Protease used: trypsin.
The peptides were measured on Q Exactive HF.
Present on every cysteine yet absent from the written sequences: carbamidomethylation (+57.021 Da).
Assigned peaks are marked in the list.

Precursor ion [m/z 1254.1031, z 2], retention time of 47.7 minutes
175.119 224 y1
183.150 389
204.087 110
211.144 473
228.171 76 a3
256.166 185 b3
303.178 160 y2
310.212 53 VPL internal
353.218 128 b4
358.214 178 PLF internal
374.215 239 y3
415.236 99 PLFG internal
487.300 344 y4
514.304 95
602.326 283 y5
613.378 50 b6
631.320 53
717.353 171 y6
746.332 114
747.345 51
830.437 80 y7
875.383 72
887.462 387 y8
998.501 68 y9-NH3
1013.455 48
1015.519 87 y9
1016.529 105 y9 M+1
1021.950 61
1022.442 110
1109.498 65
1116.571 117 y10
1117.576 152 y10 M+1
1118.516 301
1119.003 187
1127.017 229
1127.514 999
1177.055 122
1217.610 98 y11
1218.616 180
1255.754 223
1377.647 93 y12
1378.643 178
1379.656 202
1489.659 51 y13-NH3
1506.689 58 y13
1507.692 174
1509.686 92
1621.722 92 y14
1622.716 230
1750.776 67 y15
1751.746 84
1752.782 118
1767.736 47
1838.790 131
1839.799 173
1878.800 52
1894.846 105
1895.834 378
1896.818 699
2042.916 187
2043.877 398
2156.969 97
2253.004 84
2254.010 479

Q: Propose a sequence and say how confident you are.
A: GVVPLFGSEDECTTQGLDDLAQR
Certainty: 0.99

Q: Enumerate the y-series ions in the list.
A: y1, y2, y3, y4, y5, y6, y7, y8, y9, y10, y11, y12, y13, y14 and y15.

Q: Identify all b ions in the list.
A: b3, b4 and b6.

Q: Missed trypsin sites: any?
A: Count: 0.